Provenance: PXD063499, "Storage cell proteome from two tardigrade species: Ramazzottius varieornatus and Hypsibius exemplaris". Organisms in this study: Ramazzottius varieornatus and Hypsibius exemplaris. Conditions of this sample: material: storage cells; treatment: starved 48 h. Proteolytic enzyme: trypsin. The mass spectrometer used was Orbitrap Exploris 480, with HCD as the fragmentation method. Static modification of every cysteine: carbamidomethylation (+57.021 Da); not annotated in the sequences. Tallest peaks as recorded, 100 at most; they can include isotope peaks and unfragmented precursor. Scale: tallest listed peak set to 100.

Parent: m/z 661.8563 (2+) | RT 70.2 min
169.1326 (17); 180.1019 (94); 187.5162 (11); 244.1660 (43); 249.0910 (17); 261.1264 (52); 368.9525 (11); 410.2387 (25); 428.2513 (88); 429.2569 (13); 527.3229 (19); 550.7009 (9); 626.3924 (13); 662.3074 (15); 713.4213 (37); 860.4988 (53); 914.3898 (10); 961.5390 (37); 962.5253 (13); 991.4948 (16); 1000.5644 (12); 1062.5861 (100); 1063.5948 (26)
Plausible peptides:
- IM[Oxidation]TTFSVVPSPK | 99%
Calculated monoisotopic mass: 1321.6952 Da
Precursor mass error: +2.2 ppm
Intensity explained: 64%
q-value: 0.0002
Measured neutral mass: 1321.698 Da
Order not fixed by the main ion series: I1-M2, T4-F5, P9-S10, P11-K12
Fragment ions: [(1062.5861, "y10"), (428.2513, "y4"), (261.1264, "b2"), (244.1660, "y2"), (713.4213, "y7"), (961.5390, "y9"), (1063.5948, "y10 isotope"), (410.2387, "y4-H2O"), (527.3229, "y5"), (249.0910, "int(M[Oxidation]T)"), (626.3924, "y6"), (429.2569, "y4 isotope")]